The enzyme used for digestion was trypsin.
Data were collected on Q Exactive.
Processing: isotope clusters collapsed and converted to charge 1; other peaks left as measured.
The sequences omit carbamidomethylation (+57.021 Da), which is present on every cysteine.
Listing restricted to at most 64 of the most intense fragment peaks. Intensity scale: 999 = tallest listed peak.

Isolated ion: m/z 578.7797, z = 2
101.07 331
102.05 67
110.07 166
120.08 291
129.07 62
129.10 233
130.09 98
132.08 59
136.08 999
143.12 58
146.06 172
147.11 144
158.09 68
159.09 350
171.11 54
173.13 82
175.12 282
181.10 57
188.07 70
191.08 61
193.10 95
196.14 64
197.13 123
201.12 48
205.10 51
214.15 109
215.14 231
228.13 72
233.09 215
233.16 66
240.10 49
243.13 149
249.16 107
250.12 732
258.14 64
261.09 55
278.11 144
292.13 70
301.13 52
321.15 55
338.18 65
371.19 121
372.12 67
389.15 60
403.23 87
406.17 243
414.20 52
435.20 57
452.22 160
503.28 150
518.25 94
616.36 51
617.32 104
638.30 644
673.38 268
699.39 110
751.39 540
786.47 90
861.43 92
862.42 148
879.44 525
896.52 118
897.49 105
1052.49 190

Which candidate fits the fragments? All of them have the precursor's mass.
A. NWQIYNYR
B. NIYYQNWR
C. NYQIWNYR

Choice C, NYQIWNYR.

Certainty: confident, 99%
Fragment assignments: 175.12 [y1], 338.18 [y2], 452.22 [y3], 638.30 [y4], 751.39 [y5], 879.44 [y6], 278.11 [b2], 406.17 [b3], 158.09 [y1-NH3], 321.15 [y2-NH3], 435.20 [y3-NH3], 862.42 [y6-NH3], 261.09 [b2-NH3], 389.15 [b3-NH3], 250.12 [a2], 292.13 [internal YQ], 301.13 [internal WN], 101.07 [Imm-Q], 136.08 [Imm-Y], 159.09 [Imm-W]